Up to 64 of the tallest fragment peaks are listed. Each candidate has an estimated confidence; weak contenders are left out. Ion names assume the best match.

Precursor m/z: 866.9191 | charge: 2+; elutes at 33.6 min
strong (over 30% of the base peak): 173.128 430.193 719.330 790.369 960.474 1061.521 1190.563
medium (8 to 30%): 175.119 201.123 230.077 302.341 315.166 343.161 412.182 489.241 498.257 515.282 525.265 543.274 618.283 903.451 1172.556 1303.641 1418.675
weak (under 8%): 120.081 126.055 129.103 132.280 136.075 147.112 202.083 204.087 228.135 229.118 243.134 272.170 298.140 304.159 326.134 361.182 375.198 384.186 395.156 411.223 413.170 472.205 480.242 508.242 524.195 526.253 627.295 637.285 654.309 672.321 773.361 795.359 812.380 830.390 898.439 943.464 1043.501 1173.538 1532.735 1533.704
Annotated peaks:
ion	m/z
a2	173.128
y1	175.119
b2	201.123
int ND-CO	202.083
int LN	228.135
int DL	229.118
int ND	230.077
int LE	243.134
b3-NH3	298.140
y2	304.159
b3	315.166
int LND	343.161
y3	375.198
b4-H2O	412.182
b4-NH3	413.170
b4	430.193
int NDLE	472.205
y4	489.241
a5	515.282
b5-H2O	525.265
b5-NH3	526.253
b5	543.274
y5	618.283
b6-H2O	654.309
b6	672.321
y6	719.330
b7	773.361
y7	790.369
b8-H2O	812.380
b8	830.390
y8	903.451
b9	943.464
y9	960.474
y10-H2O	1043.501
y10	1061.521
y11-H2O	1172.556
y11-NH3	1173.538
y11	1190.563
y12	1303.641
y13	1418.675
Putative peptide: SLNDLETGIATENAER [0.50]; or SLNDLETGLATENAER [0.50]
The sequence fits with Ile and with Leu.
Measured neutral mass: 1731.824 Da

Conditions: Taxon: Giardia duodenalis assemblage B. Sample details: strain: WBC6; material: trophozoites; genotype: wild type (untransfected); medium: modified TYI-S-33. Digestion of the proteins employed trypsin. Fragmentation: HCD; instrument: Q Exactive HF.